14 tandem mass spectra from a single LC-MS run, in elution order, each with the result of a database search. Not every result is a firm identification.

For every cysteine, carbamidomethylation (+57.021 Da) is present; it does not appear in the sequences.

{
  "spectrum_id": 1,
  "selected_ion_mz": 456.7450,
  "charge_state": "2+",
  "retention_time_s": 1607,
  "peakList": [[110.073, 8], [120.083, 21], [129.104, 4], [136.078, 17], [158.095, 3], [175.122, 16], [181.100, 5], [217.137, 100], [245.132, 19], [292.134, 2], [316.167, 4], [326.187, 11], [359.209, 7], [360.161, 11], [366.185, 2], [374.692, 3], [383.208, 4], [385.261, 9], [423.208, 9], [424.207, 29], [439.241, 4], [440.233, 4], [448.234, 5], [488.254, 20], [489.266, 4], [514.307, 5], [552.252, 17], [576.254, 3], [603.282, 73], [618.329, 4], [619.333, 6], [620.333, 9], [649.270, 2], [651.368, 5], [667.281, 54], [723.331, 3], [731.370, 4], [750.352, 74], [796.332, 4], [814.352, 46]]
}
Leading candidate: FNHEPLR
Est. probability: 0.90
Not ruled out: nothing close
Modified residues: none | Monoisotopic mass: 911.4613 Da | Precursor error: +15.4 ppm | Share of listed intensity explained: 14% | Bonds covered: 5 of 6 | Species: Brochothrix thermosphacta | Observed mass: 911.475 Da
Fragment matches: 175.122 is y1 | 385.261 is y3 | 514.307 is y4 | 651.368 is y5 | 326.187 is y5 2+ | 383.208 is y6 2+ | 158.095 is y1-NH3 | 374.692 is y6-NH3 2+ | 448.234 is precursor-NH3 2+ | 110.073 is imm(H) | 120.083 is imm(F)

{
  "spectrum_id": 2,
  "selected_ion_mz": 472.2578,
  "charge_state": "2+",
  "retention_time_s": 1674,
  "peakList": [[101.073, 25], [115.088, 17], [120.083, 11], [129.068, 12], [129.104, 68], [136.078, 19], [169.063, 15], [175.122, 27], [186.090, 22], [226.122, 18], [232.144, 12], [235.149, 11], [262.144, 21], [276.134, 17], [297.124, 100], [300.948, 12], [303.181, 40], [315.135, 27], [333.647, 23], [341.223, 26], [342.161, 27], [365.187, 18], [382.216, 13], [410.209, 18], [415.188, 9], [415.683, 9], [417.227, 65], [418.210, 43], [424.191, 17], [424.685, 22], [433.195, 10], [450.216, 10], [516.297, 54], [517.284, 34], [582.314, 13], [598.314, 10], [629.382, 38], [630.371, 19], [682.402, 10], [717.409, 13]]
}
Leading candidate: EGQLVNAGR
Est. probability: 0.99
Not ruled out: nothing close
Modified residues: none | Monoisotopic mass: 942.4883 Da | Precursor error: +13.5 ppm | Share of listed intensity explained: 49% | Bonds covered: 6 of 8 | Species: Brochothrix thermosphacta | Observed mass: 942.501 Da
Fragment matches: 175.122 is y1 | 232.144 is y2 | 303.181 is y3 | 417.227 is y4 | 516.297 is y5 | 629.382 is y6 | 315.135 is b3 | 169.063 is b2-H2O | 297.124 is b3-H2O | 410.209 is b4-H2O | 129.068 is int. AG | 186.090 is int. GQ | 341.223 is int. QLV | 101.073 is imm(Q)

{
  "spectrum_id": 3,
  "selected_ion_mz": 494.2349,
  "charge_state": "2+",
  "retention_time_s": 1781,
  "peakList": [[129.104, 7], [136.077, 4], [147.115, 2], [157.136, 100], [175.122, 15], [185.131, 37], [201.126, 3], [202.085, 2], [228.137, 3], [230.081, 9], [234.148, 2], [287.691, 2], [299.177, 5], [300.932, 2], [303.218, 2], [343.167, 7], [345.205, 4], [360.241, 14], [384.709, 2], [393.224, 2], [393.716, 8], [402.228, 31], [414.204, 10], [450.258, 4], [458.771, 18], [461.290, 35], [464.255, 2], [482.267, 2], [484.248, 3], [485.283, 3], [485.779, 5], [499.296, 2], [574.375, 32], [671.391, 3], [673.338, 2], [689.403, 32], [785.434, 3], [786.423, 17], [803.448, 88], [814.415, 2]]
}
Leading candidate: M[+15.9949]NELSYSK
Est. probability: 0.90
Not ruled out: nothing close
Modified residues: oxidation on M1 | Monoisotopic mass: 986.4379 Da | Precursor error: +17.6 ppm | Share of listed intensity explained: 2% | Bonds covered: 3 of 7 | Species: Brochothrix thermosphacta | Observed mass: 986.455 Da
Fragment matches: 147.115 is y1 | 234.148 is y2 | 484.248 is y4 | 136.077 is imm(Y)

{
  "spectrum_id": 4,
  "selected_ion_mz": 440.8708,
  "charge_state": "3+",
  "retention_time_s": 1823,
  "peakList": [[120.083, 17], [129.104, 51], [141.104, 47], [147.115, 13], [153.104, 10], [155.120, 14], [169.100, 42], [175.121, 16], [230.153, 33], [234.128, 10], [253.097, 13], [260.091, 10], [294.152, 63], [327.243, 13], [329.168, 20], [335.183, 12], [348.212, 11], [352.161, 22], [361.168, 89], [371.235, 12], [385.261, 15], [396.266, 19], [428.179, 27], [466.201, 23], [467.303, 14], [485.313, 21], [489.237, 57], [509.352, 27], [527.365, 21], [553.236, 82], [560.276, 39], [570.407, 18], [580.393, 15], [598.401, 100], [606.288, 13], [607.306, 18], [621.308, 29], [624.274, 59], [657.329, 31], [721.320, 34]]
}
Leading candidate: NFGM[+15.9949]PHPEGYR
Est. probability: 0.60
Not ruled out: nothing close
Observed mass: 1319.591 Da
Fragment matches: 175.121 is y1 | 621.308 is y5 | 234.128 is a2 | 120.083 is imm(F)

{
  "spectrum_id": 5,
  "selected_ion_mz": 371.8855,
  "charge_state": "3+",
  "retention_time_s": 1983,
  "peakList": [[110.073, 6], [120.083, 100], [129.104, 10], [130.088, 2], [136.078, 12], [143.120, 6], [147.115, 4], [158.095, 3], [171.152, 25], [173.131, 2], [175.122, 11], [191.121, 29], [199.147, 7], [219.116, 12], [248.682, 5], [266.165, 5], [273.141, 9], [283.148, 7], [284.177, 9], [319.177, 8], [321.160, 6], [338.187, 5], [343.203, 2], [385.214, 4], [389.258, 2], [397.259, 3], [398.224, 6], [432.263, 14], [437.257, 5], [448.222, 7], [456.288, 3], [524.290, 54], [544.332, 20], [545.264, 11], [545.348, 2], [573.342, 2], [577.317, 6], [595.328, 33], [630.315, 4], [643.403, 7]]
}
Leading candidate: VKDILPEGSR
Est. probability: 0.90
Not ruled out: nothing close
Modified residues: none | Monoisotopic mass: 1112.6190 Da | Precursor error: +14.1 ppm | Share of listed intensity explained: 9% | Bonds covered: 6 of 9 | Observed mass: 1112.635 Da
Fragment matches: 175.122 is y1 | 319.177 is y3 | 448.222 is y4 | 273.141 is y5 2+ | 343.203 is b3 | 456.288 is b4 | 158.095 is y1-NH3

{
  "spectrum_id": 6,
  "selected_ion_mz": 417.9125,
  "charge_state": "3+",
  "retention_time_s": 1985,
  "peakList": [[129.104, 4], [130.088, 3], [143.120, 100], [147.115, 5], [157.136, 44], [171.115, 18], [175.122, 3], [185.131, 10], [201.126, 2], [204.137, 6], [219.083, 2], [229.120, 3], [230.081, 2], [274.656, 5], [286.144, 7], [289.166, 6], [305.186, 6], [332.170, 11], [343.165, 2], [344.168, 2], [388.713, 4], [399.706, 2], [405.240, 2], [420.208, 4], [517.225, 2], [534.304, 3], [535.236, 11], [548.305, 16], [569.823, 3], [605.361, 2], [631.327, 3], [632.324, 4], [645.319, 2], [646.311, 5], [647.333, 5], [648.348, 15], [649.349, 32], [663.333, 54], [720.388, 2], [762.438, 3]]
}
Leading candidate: LSELHQQGLVK
Est. probability: 0.90
Not ruled out: nothing close
Modified residues: none | Monoisotopic mass: 1250.6983 Da | Precursor error: +13.9 ppm | Share of listed intensity explained: 4% | Bonds covered: 4 of 10 | Observed mass: 1250.716 Da
Fragment matches: 147.115 is y1 | 405.240 is y7 2+ | 569.823 is y10 2+ | 201.126 is b2 | 130.088 is y1-NH3

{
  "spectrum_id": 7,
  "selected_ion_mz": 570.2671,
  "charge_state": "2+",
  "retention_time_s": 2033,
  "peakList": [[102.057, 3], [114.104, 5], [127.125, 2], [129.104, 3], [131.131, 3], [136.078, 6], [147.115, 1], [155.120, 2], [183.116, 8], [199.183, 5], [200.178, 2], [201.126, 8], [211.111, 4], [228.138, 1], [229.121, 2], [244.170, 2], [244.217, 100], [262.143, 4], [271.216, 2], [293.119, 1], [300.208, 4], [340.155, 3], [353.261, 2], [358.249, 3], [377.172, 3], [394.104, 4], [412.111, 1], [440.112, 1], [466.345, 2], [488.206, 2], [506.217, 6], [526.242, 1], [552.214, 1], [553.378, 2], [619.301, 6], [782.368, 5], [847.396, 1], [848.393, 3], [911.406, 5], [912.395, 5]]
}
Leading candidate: EVEYIEDDK
Est. probability: 0.99
Not ruled out: nothing close
Modified residues: none | Monoisotopic mass: 1138.5030 Da | Precursor error: +14.6 ppm | Share of listed intensity explained: 27% | Bonds covered: 7 of 8 | Species: Brochothrix thermosphacta | Observed mass: 1138.520 Da
Fragment matches: 147.115 is y1 | 262.143 is y2 | 377.172 is y3 | 506.217 is y4 | 619.301 is y5 | 782.368 is y6 | 911.406 is y7 | 229.121 is b2 | 129.104 is y1-H2O | 488.206 is y4-H2O | 211.111 is b2-H2O | 340.155 is b3-H2O | 102.057 is a1 | 201.126 is a2 | 136.078 is imm(Y)

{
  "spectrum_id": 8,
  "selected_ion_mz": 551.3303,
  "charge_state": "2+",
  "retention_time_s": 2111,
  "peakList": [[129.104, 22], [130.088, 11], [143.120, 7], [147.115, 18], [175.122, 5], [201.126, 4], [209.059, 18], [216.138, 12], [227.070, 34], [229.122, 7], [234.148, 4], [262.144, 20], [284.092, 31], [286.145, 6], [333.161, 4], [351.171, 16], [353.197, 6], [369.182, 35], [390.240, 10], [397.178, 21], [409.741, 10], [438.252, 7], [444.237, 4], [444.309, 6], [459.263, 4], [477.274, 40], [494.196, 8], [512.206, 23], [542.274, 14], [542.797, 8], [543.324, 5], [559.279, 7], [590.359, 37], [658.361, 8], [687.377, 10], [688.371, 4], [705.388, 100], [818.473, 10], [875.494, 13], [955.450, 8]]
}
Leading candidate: RITTADIVGR
Est. probability: 0.90
Not ruled out: nothing close
Modified residues: none | Monoisotopic mass: 1100.6302 Da | Precursor error: +14.4 ppm | Share of listed intensity explained: 3% | Bonds covered: 3 of 9 | Observed mass: 1100.646 Da
Fragment matches: 175.122 is y1 | 543.324 is b5 | 658.361 is b6

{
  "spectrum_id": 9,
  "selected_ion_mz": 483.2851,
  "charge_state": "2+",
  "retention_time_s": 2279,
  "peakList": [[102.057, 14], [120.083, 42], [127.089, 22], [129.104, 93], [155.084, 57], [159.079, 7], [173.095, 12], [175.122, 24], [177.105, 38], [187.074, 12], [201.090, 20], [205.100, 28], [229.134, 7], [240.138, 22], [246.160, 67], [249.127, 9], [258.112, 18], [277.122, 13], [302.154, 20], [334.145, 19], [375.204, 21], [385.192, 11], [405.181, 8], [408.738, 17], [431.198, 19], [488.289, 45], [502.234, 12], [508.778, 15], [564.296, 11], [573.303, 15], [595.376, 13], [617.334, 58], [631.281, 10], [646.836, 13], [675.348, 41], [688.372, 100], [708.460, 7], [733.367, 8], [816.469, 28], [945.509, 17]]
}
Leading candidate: DAALLHVAR
Est. probability: 0.90
Not ruled out: nothing close
Modified residues: none | Monoisotopic mass: 964.5454 Da | Precursor error: +10.6 ppm | Share of listed intensity explained: 15% | Bonds covered: 5 of 8 | Species: Brochothrix thermosphacta | Observed mass: 964.556 Da
Fragment matches: 175.122 is y1 | 246.160 is y2 | 595.376 is y5 | 708.460 is y6 | 187.074 is b2 | 258.112 is b3 | 229.134 is y2-NH3 | 159.079 is a2

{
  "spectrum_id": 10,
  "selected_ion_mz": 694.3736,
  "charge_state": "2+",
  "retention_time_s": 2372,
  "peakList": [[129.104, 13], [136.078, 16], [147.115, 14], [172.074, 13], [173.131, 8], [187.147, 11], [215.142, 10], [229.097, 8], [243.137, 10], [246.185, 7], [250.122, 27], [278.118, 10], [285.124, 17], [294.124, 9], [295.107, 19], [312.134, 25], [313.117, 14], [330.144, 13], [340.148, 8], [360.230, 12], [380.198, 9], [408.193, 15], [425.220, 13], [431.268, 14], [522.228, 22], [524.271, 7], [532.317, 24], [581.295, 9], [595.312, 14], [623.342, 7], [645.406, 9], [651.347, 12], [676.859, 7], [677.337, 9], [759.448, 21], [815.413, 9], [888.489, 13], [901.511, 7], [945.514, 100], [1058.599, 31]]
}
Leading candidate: GNGTIGENITANVK
Est. probability: 0.99
Not ruled out: nothing close
Modified residues: none | Monoisotopic mass: 1386.7103 Da | Precursor error: +16.1 ppm | Share of listed intensity explained: 59% | Bonds covered: 12 of 13 | Species: Brochothrix thermosphacta | Observed mass: 1386.733 Da
Fragment matches: 147.115 is y1 | 246.185 is y2 | 360.230 is y3 | 431.268 is y4 | 532.317 is y5 | 645.406 is y6 | 759.448 is y7 | 888.489 is y8 | 945.514 is y9 | 1058.599 is y10 | 172.074 is b2 | 229.097 is b3 | 330.144 is b4 | 129.104 is y1-H2O | 312.134 is b4-H2O | 313.117 is b4-NH3 | 425.220 is b5-H2O | 187.147 is int. TI-CO | 215.142 is int. TI

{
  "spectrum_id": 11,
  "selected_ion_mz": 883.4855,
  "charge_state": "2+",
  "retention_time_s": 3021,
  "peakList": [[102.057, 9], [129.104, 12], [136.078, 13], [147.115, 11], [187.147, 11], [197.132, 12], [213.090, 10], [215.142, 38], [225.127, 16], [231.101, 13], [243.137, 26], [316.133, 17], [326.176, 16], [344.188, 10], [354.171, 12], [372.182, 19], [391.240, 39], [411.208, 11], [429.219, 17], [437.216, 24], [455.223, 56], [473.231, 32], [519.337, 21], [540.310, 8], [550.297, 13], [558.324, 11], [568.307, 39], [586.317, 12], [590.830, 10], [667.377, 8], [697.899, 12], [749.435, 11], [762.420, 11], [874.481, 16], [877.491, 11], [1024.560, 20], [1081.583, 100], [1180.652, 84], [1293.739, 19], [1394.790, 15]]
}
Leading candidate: ELETIVGFQTEKPFK
Est. probability: 0.99
Not ruled out: nothing close
Modified residues: none | Monoisotopic mass: 1764.9298 Da | Precursor error: +15.1 ppm | Share of listed intensity explained: 83% | Bonds covered: 11 of 14 | Observed mass: 1764.956 Da
Fragment matches: 147.115 is y1 | 391.240 is y3 | 519.337 is y4 | 749.435 is y6 | 877.491 is y7 | 1024.560 is y8 | 1081.583 is y9 | 1180.652 is y10 | 590.830 is y10 2+ | 1293.739 is y11 | 1394.790 is y12 | 697.899 is y12 2+ | 762.420 is y13 2+ | 243.137 is b2 | 372.182 is b3 | 473.231 is b4 | 586.317 is b5 | 129.104 is y1-H2O | 225.127 is b2-H2O | 354.171 is b3-H2O | 455.223 is b4-H2O | 568.307 is b5-H2O | 667.377 is b6-H2O | 102.057 is a1 | 215.142 is a2 | 344.188 is a3 | 558.324 is a5 | 874.481 is precursor-H2O 2+ | 213.090 is int. ET-H2O | 231.101 is int. ET

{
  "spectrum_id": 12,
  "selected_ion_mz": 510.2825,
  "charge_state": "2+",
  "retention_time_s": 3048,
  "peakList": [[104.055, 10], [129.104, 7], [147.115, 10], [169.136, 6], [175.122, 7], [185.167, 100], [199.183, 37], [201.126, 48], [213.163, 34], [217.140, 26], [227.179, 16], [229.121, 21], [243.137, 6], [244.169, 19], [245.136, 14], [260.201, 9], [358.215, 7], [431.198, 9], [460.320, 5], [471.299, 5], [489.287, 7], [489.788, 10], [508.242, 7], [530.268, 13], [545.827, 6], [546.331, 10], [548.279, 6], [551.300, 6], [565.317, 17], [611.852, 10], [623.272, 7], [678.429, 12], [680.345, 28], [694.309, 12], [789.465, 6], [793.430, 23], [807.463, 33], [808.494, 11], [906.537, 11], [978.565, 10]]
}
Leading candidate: IVLADMMAR
Est. probability: 0.99
Not ruled out: nothing close
Modified residues: none | Monoisotopic mass: 1018.5304 Da | Precursor error: +19.7 ppm | Share of listed intensity explained: 27% | Bonds covered: 5 of 8 | Observed mass: 1018.550 Da
Fragment matches: 175.122 is y1 | 508.242 is y4 | 623.272 is y5 | 694.309 is y6 | 213.163 is b2 | 185.167 is a2 | 104.055 is imm(M)

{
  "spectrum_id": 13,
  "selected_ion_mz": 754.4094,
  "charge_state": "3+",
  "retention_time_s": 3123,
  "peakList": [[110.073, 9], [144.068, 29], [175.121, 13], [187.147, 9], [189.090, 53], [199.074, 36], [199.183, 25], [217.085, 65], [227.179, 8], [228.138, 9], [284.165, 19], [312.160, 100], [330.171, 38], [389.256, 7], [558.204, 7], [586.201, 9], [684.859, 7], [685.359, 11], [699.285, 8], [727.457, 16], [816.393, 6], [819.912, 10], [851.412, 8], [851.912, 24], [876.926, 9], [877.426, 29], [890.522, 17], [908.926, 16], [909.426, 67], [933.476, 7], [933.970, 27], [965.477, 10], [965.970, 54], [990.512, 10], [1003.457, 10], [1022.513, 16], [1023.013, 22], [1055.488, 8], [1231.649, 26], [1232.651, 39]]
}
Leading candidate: VQETLLYLVAKPEGTSEGGNR
Est. probability: 0.60
Not ruled out: nothing close
Observed mass: 2260.206 Da
Fragment matches: 175.121 is y1 | 1003.457 is y10 | 228.138 is b2

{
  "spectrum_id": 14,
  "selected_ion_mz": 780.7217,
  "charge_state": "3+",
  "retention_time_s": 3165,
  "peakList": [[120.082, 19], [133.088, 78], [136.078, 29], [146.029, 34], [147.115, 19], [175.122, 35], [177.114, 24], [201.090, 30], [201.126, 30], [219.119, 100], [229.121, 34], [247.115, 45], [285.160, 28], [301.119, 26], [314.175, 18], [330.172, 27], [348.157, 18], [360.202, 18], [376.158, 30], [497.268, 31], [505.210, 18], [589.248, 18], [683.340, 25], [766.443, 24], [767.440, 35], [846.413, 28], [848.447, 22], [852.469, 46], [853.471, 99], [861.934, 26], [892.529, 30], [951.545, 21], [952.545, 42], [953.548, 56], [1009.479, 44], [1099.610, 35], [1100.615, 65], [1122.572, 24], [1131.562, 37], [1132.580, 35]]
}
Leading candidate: M[+15.9949]VEEITNSGQLLYYWHQGR
Est. probability: 0.90
Not ruled out: nothing close
Modified residues: oxidation on M1 | Monoisotopic mass: 2339.1005 Da | Precursor error: +18.3 ppm | Share of listed intensity explained: 29% | Bonds covered: 9 of 18 | Observed mass: 2339.143 Da
Fragment matches: 175.122 is y1 | 360.202 is y3 | 497.268 is y4 | 846.413 is y6 | 1009.479 is y7 | 1122.572 is y8 | 861.934 is y14 2+ | 247.115 is b2 | 376.158 is b3 | 219.119 is a2 | 136.078 is imm(Y)

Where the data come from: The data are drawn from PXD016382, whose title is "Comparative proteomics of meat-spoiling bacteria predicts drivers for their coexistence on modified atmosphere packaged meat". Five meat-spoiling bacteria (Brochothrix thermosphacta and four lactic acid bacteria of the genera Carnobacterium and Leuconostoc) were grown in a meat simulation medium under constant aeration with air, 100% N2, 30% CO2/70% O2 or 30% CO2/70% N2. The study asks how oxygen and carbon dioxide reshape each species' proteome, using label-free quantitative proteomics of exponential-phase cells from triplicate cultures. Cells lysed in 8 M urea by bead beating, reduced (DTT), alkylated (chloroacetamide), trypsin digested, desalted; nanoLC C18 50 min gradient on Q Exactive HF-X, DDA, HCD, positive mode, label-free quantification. Proteolysis: trypsin. Measured on Q Exactive HF-X (HCD).